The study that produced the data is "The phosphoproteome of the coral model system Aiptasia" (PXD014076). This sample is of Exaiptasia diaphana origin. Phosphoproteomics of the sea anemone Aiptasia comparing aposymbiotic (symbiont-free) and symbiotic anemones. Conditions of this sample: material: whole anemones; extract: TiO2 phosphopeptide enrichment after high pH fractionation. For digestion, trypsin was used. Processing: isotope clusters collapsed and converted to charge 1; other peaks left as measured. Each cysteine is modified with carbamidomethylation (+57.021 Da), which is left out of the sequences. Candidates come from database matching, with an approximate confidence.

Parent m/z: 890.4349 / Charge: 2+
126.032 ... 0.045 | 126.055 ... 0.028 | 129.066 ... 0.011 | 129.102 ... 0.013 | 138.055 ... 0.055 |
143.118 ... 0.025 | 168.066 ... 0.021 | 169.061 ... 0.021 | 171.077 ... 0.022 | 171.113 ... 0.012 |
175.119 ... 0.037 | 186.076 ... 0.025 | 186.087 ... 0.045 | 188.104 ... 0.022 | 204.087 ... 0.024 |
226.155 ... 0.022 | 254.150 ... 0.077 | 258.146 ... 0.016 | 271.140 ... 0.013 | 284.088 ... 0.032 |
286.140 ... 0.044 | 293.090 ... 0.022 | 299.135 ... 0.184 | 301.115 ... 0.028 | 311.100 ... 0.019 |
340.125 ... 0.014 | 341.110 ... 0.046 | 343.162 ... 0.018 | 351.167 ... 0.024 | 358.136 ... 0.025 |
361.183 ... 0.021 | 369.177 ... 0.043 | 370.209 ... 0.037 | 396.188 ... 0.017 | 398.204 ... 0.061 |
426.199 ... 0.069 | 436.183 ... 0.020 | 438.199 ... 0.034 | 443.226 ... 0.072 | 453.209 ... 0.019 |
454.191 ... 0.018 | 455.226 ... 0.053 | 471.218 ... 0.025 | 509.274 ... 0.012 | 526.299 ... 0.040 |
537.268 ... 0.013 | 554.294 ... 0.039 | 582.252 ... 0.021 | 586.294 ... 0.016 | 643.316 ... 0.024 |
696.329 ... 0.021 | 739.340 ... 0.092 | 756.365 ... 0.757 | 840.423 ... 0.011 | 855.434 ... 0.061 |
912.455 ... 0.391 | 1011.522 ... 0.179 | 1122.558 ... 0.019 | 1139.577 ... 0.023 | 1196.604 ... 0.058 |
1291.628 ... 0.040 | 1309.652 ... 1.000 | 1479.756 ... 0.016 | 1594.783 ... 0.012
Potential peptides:
  GQDGLP[+15.9949]GQVGVP[+15.9949]GPQGER 90%
Modified residues: oxidation on P6 and oxidation on P12
Molecular formula: C73H118N24O28
Calculated monoisotopic mass: 1778.8547 Da
Error: +0.3 ppm
Explained intensity: 83%
Bonds covered: 15 of 17
From protein: Fibrillar collagen NC1 domain-containing protein (A0A913YIW6)
Location: 604-621
Observed mass: 1778.855 Da
Order not shown by the fragments: G1-Q2, G16-E17
Matched peaks: 143.118: int. GL-CO, 169.061: b2-NH3, 171.077: int. P[+15.9949]G, 171.113: int. GL, 175.119: y1, 186.087: b2, 284.088: b3-NH3, 286.140: int. DGL, 299.135: int. P[+15.9949]GQ, 301.115: b3, 340.125: b4-H2O, 341.110: b4-NH3, 358.136: b4, 361.183: y3, 396.188: int. P[+15.9949]GPQ, 398.204: int. P[+15.9949]GQV, 443.226: a5, 453.209: b5-H2O, 454.191: b5-NH3, 455.226: int. P[+15.9949]GQVG, 471.218: b5, 554.294: int. P[+15.9949]GQVGV, 582.252: int. P[+15.9949]GPQGE, 586.294: y5, 643.316: y6, 739.340: y7-NH3, 756.365: y7, 855.434: y8, 912.455: y9, 1011.522: y10, 1122.558: y11-NH3, 1139.577: y11, 1196.604: y12, 1291.628: b14, 1309.652: y13, 1479.756: y15, 1594.783: y16